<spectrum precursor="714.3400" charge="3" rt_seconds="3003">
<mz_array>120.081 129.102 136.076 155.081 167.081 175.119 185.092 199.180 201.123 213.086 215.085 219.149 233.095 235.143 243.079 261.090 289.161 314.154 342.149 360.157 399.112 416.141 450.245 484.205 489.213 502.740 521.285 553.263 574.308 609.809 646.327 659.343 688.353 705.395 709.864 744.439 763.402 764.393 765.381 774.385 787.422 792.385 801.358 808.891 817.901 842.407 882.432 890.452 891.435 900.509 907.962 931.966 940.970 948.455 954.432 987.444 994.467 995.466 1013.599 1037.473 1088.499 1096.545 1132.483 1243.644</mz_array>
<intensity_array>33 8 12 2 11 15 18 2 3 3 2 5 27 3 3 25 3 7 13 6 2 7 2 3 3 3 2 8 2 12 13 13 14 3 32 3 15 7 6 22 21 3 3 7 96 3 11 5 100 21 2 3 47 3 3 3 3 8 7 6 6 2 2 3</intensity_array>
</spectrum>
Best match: Q(+0.98)MVFSETVITSVGDEEGRR (90%)
Modifications: deamidation on Q1
Elemental formula: C89H145N25O34S
Monoisotopic mass: 2140.0106 Da
Precursor mass error: -5.8 ppm
From protein: Dickkopf-related protein 3 (DKK3, Q9UBP4)
Protein positions: 125-143
Taxon: Homo sapiens
Observed mass: 2139.998 Da
Residues the ladder does not order: Q1-M2, S11-D14, E15-R18
Interpreted peaks:
immonium F 120.081
y1 175.119
int. TV 201.123
a2 233.095
b2-H2O 243.079
b2 261.090
b3-H2O 342.149
b3 360.157
b4-H2O 489.213
y9²⁺ 502.740
y10²⁺ 553.263
y11²⁺ 609.809
y5 646.327
y12²⁺ 659.343
y13²⁺ 709.864
y14-H2O²⁺ 765.381
y14²⁺ 774.385
y15-H2O²⁺ 808.891
y15²⁺ 817.901
y16-H2O²⁺ 882.432
y16²⁺ 891.435
y17-H2O²⁺ 931.966
y17²⁺ 940.970
y9-NH3 987.444
y10-NH3 1088.499

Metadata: Sample: Homo sapiens. How were the ions fragmented? By HCD.